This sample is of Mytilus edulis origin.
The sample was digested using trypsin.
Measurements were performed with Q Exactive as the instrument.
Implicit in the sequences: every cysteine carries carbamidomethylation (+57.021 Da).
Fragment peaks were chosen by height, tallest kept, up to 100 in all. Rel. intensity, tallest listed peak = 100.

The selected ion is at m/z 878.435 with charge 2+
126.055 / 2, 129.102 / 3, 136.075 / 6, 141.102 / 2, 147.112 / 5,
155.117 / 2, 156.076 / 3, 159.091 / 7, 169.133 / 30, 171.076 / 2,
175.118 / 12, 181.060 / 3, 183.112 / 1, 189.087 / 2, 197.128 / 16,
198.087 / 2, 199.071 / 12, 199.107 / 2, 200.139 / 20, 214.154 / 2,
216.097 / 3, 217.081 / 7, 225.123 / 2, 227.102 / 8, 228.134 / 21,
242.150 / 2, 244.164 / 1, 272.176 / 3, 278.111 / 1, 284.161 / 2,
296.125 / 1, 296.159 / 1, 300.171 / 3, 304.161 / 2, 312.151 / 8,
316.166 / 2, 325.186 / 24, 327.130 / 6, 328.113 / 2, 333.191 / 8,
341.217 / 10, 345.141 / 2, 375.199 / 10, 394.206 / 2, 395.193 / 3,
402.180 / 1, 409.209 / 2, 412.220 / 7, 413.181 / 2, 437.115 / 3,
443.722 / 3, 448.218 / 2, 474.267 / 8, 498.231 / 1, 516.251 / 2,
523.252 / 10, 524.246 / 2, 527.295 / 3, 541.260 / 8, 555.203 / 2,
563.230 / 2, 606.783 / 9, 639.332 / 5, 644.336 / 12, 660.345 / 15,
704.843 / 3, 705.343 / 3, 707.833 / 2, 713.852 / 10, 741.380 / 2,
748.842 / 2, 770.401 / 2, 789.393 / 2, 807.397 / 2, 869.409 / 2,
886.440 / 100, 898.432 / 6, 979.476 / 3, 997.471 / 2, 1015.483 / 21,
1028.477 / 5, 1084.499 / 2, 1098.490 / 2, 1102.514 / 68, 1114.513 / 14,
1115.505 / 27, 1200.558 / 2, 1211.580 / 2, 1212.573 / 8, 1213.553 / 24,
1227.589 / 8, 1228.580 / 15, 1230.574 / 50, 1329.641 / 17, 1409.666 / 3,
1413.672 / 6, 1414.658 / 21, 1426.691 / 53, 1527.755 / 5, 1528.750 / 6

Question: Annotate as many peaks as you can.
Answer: y7 at 886.440 | y9 at 1102.514 | y12 at 1426.691 | y10 at 1230.574 | internal-PV-CO at 169.133 | y10-NH3 at 1213.553 | internal-PVQ at 325.186 | y8 at 1015.483 | internal-VQ at 228.134 | internal-VQ-CO at 200.139 | y11 at 1329.641 | internal-PV at 197.128 | y5 at 660.345 | b2-H2O at 199.071 | y1 at 175.118 | y12++ at 713.852 | y3 at 375.199 | y10-H2O++ at 606.783 | internal-EP at 227.102 | y4 at 474.267 | y10-H2O at 1212.573 | internal-PVQSE at 541.260 | b2 at 217.081 | internal-PVQS at 412.220 | imm. W at 159.091 | internal-QSE-H2O at 327.130 | y7++ at 443.722 | internal-QS at 216.097 | y12-NH3++ at 705.343 | y12-NH3 at 1409.666 | y12-H2O++ at 704.843 | y8-H2O at 997.471 | internal-QSE at 345.141 | y9-H2O at 1084.499 | y2 at 304.161 | y6 at 789.393 | b4-H2O at 409.209 | internal-QS-H2O at 198.087 | internal-EP-CO at 199.107 | b7 at 741.380 | a2 at 189.087 | internal-PEW at 413.181

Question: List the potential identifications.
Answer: ESIPVQSEPEWVAER
Estimated confidence: 99%

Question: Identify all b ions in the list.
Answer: b2 and b7.